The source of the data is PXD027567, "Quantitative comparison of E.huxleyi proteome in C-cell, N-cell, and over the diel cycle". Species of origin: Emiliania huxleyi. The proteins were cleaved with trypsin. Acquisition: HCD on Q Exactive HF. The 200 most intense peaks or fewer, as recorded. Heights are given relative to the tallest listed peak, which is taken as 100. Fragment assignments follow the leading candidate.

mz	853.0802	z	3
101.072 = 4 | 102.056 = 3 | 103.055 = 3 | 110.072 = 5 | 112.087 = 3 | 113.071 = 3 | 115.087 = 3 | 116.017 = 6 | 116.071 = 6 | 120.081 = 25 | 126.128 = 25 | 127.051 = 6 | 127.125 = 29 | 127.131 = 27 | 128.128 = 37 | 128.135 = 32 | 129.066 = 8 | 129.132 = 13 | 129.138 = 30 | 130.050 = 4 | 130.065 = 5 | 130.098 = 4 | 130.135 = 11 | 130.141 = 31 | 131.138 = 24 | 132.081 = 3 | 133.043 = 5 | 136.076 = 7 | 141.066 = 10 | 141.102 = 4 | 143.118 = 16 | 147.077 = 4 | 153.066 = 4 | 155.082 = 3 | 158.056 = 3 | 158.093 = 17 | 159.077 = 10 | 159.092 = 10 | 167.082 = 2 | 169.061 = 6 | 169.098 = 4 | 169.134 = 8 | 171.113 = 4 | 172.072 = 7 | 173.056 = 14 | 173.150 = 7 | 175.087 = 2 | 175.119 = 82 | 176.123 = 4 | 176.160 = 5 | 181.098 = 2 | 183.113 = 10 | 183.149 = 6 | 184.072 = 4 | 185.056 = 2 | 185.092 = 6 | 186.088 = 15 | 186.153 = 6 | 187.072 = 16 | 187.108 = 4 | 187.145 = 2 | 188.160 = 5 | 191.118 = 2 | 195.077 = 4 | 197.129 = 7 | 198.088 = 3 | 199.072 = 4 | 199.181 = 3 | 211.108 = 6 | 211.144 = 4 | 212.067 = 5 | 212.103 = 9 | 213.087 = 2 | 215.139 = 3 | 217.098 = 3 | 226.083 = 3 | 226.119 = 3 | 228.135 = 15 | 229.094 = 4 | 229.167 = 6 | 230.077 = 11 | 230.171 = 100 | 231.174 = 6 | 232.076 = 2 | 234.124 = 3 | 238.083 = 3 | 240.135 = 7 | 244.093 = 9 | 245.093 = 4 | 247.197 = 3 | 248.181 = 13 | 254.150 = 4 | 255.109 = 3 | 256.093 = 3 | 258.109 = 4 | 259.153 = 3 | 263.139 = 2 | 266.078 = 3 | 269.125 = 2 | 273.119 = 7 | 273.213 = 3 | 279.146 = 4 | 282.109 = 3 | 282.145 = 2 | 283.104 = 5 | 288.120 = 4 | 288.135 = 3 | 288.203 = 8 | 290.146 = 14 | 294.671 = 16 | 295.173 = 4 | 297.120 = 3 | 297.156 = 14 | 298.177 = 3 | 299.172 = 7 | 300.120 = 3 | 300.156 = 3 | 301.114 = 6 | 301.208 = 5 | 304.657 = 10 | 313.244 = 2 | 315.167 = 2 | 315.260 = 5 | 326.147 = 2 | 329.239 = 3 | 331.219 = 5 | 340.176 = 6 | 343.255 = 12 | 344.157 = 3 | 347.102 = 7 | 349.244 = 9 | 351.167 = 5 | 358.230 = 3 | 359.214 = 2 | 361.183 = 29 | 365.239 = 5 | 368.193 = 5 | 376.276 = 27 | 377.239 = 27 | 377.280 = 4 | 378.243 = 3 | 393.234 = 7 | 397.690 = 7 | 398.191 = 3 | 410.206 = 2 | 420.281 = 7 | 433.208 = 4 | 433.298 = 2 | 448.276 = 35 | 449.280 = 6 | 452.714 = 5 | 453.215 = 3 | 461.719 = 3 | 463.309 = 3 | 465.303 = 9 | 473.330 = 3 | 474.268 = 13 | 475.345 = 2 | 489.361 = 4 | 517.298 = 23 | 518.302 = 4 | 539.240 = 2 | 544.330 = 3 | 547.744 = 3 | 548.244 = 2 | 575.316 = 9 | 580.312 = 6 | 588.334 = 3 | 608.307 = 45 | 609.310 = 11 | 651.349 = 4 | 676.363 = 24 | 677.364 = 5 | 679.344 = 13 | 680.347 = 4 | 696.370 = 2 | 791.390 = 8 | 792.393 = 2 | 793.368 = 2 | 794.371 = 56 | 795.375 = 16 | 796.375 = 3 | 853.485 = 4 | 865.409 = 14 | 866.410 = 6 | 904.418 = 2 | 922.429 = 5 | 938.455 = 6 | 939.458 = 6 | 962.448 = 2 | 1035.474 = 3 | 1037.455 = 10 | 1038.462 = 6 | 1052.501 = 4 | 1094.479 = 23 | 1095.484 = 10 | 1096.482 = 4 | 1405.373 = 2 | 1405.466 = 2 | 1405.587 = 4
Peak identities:
| m/z | ion |
|---|---|
| 101.072 | int AG-CO |
| 112.087 | immonium R-NH3 |
| 120.081 | immonium F |
| 126.128 | reporter |
| 127.125 | reporter |
| 127.131 | reporter |
| 128.128 | reporter |
| 128.135 | reporter |
| 129.066 | int AG |
| 129.132 | reporter |
| 129.138 | reporter |
| 130.135 | reporter |
| 130.141 | reporter |
| 131.138 | reporter |
| 133.043 | immonium C(cam) |
| 143.118 | int GI-CO |
| 158.093 | y1-NH3 |
| 159.077 | int AD-CO |
| 171.113 | int GI |
| 173.056 | int GD |
| 175.119 | y1 |
| 176.123 | y1 13C |
| 181.098 | y3^2 |
| 186.088 | int NA |
| 187.072 | int AD |
| 187.145 | int TI-CO |
| 197.129 | int TI-H2O |
| 215.139 | int TI |
| 228.135 | int LN |
| 230.077 | int GDG |
| 230.171 | whole tag |
| 231.174 | whole tag 13C |
| 232.076 | int AC(+57.02) |
| 244.093 | int DAG |
| 258.109 | int ADA |
| 273.119 | y2-NH3 |
| 290.146 | y2 |
| 299.172 | int LNA |
| 300.156 | int IAD |
| 301.114 | int AGDG |
| 344.157 | y3-NH3 |
| 347.102 | int C(+57.02)AD |
| 349.244 | a1 |
| 361.183 | y3 |
| 377.239 | b1 |
| 378.243 | b1 13C |
| 420.281 | a2 |
| 448.276 | b2 |
| 449.280 | b2 13C |
| 474.268 | y4 |
| 575.316 | y5 |
| 580.312 | a3 |
| 608.307 | b3 |
| 609.310 | b3 13C |
| 651.349 | a4 |
| 676.363 | y6 |
| 677.364 | y6 13C |
| 679.344 | b4 |
| 680.347 | b4 13C |
| 791.390 | y7 |
| 792.393 | y7 13C |
| 794.371 | b5 |
| 795.375 | b5 13C |
| 796.375 | b5 13C2 |
| 865.409 | b6 |
| 866.410 | b6 13C |
| 904.418 | b7-H2O |
| 922.429 | b7 |
| 938.455 | y8 |
| 939.458 | y8 13C |
| 1035.474 | y9-NH3 |
| 1037.455 | b8 |
| 1038.462 | b8 13C |
| 1052.501 | y9 |
| 1094.479 | b9 |
| 1095.484 | b9 13C |
| 1096.482 | b9 13C2 |
Interpretation: (+229.16)-FAC(+57.02)ADAGDGILNANFDTTIADR, probability 99%
Chemical formula: C106[13C]4H170N29[15N]O38S; Monoisotopic mass: 2556.2118 Da; Precursor mass error: +2.7 ppm; Explained intensity: 66%; Bonds covered: 18 of 21; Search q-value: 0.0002; Precursor neutral mass: 2556.219 Da; Residues whose order the peaks leave open: I10-A13